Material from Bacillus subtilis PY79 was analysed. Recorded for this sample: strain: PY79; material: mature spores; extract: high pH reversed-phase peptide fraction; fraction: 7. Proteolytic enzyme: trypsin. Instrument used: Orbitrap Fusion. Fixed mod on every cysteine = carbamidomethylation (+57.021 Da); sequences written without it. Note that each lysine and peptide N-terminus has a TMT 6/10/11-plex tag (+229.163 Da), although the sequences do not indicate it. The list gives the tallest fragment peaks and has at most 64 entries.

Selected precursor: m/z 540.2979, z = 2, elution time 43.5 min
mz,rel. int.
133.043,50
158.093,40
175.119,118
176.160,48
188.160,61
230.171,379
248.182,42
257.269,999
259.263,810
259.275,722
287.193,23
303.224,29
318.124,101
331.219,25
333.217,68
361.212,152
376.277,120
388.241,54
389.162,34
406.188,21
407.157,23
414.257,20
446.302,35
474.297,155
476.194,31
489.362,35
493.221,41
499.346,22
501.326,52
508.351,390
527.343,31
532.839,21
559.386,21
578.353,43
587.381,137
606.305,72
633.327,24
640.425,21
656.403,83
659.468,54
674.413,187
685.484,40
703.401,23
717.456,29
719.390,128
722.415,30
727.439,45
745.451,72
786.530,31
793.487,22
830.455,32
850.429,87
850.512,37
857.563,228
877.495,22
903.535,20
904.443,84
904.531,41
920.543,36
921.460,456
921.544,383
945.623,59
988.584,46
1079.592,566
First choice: MILSACR - near certain, 99%
Modifications: only the fixed ones | Chemical formula: C42[13C]4H83N12[15N]O12S2 | Error: -1.6 ppm | Bonds covered: 6 of 6 | Source protein: Large ribosomal subunit protein uL2 (rplB, P42919) | Taxon: Bacillus subtilis | Neutral mass: 1078.581 Da | Order not shown by the fragments: none
Fragment assignments: parent 1079.592 | tag ion 230.171 | b4 674.413 | b2 474.297 | b1 361.212 | b3 587.381 | y6 719.390 | y1 175.119 | y2-NH3 318.124 | b4-H2O 656.403 | b5 745.451 | y5 606.305 | a1 333.217 | imm. C(cam) 133.043 | b5-H2O 727.439 | y4 493.221 | y1-NH3 158.093 | a2 446.302 | y3-NH3 389.162 | y4-NH3 476.194 | a5 717.456 | y3 406.188 | a3 559.386